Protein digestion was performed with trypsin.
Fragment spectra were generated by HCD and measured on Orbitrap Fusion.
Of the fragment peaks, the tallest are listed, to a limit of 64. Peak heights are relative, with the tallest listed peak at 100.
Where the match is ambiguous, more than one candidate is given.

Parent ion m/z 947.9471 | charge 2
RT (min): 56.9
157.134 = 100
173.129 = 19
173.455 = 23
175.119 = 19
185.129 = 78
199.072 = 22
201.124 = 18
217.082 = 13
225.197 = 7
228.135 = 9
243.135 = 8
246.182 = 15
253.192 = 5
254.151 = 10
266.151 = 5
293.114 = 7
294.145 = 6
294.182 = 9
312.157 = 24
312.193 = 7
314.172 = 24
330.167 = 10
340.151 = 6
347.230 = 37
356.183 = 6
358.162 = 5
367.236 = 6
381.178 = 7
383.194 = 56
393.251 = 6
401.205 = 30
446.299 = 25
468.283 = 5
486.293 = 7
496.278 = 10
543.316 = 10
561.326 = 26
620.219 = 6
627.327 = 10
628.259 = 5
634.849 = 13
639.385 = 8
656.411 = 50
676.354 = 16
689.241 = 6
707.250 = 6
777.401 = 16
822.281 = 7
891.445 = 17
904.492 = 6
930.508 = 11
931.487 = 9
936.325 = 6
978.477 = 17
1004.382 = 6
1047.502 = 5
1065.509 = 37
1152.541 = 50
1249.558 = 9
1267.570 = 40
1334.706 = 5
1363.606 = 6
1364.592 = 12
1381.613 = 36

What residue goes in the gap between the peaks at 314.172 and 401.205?
The gap is 87.033, which matches serine (S), residue mass 87.032.

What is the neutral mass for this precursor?
The expression (m/z − 1.00728) × 2 evaluates to 1893.880 Da.

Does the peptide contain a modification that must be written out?
Yes (deamidation on N7).

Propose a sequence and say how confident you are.
#1 AIESLNN[Deamidated]SSSNTDDVTVK [very likely, 95%]

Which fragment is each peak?
157.134	a2
173.129	SL-CO internal
185.129	b2
199.072	ES-H2O internal
201.124	SL internal
217.082	ES internal
228.135	LN internal
243.135	IE internal
246.182	y2
312.157	IES-H2O internal
314.172	b3
330.167	IES internal
347.230	y3
383.194	b4-H2O
401.205	b4
446.299	y4
496.278	b5-H2O
543.316	y5-H2O
561.326	y5
676.354	y6
777.401	y7
891.445	y8
978.477	y9
1047.502	y10-H2O
1065.509	y10
1152.541	y11
1249.558	y12-H2O
1267.570	y12
1363.606	y13-H2O
1364.592	y13-NH3
1381.613	y13

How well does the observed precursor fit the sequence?
We calculate m/z 947.9474, so the error is -0.4 ppm.

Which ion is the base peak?
Peak at m/z 157.134, assigned a2: the first 2 residues (AI), charge 1+, minus CO.

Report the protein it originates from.
Tetratricopeptide repeat protein (HMPREF0397_1026, D5RCU1), residues 707 to 724.

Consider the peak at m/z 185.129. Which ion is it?
m/z 185.129, ion b2, the first 2 residues (AI), charge 1+.